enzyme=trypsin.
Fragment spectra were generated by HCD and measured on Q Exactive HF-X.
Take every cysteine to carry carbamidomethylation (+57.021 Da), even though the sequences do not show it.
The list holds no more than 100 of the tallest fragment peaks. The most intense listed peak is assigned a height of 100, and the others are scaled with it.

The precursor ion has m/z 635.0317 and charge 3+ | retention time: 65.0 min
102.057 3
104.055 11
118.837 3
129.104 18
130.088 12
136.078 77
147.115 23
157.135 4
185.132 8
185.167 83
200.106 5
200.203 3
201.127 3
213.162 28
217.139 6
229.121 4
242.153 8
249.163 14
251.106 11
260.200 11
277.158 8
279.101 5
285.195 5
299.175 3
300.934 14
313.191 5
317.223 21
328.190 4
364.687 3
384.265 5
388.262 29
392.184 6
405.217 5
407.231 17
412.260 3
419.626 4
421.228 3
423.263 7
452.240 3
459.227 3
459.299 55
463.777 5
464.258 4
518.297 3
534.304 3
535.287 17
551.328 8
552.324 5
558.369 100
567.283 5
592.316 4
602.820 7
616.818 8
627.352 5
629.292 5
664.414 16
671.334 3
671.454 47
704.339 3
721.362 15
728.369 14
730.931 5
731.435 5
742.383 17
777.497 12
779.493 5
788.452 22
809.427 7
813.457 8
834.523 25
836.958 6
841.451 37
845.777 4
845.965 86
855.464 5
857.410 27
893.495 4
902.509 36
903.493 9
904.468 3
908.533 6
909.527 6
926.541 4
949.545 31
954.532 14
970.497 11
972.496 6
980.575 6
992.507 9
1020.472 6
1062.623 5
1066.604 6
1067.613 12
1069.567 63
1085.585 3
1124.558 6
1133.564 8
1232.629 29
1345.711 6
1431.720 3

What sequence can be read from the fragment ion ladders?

The neutral mass is 1902.073 Da for the 3+ precursor at m/z 635.0317.

y-ion ladder, read starting at the C-terminus, from H2O plus a proton (19.018):
y1 147.115: +128.097 = K
y2 260.200: +113.085 = L/I
y3 317.223: +57.023 = G
y4 388.262: +71.039 = A
y5 459.299: +71.037 = A
y6 558.369: +99.070 = V
y7 671.454: +113.085 = L/I
y8 834.523: +163.069 = Y
y9 949.545: +115.022 = D
From: last y ion; to: whole peptide (MH+); difference: 953.54 = an open gap

The b ions, taken from the N-terminus, build up from a proton (1.007):
b2 213.162: +212.155 = a gap consistent with L/I + V
b3 328.190: +115.028 = D
b ion 728.369: +400.179 = an open gap
b ion 841.451: +113.082 = L/I
b ion 954.532: +113.081 = L/I
b ion 1069.567: +115.035 = D
b ion 1232.629: +163.062 = Y
b ion 1345.711: +113.082 = L/I

These steps get as far as (212.155 Da)D(400.179 Da)LLDYLVAAGLK, leaving the gaps open. Leu and Ile weigh the same, so both are written L.

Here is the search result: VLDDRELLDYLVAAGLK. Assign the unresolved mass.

VL accounts for the 212.155 gap (calc. 212.152).
DRE accounts for the 400.179 gap (calc. 400.171).
Its calculated mass is 1902.046 Da, and the precursor gives 1902.073.

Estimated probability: 99%
Fragment ions:
147.12,y1+
260.20,y2+
317.22,y3+
388.26,y4+
459.30,y5+
558.37,y6+
671.45,y7+
834.52,y8+
949.55,y9+
730.93,y13++
788.45,y14++
845.97,y15++
902.51,y16++
213.16,b2+
328.19,b3+
728.37,b6+
364.69,b6++
841.45,b7+
421.23,b7++
954.53,b8+
1069.57,b9+
535.29,b9++
1232.63,b10+
616.82,b10++
1345.71,b11+
129.10,y1-H2O+
130.09,y1-NH3+
836.96,y15-H2O++
893.50,y16-H2O++
185.17,a2+
813.46,a7+
926.54,a8+
200.11,int(AAG)
201.13,int(LD-CO)
229.12,int(LD)
242.15,int(VAA)
249.16,int(YL-CO)
251.11,int(DY-CO)
277.16,int(YL)
279.10,int(DY)
299.18,int(VAAG)
313.19,int(AAGL)
392.18,int(LDY)
102.06,E immonium
136.08,Y immonium
731.44,y13++ iso1
Further peaks fit a co-eluting peptide: KYTAQEISAMILQYLK/3 at m/z 634.02, with y3+ 423.26, b4+ 464.26, y4+ 551.33, b5+ 592.32, y5+ 664.41, b6+ 721.36, y6+ 777.50, y7+ 908.53, y9+ 1066.60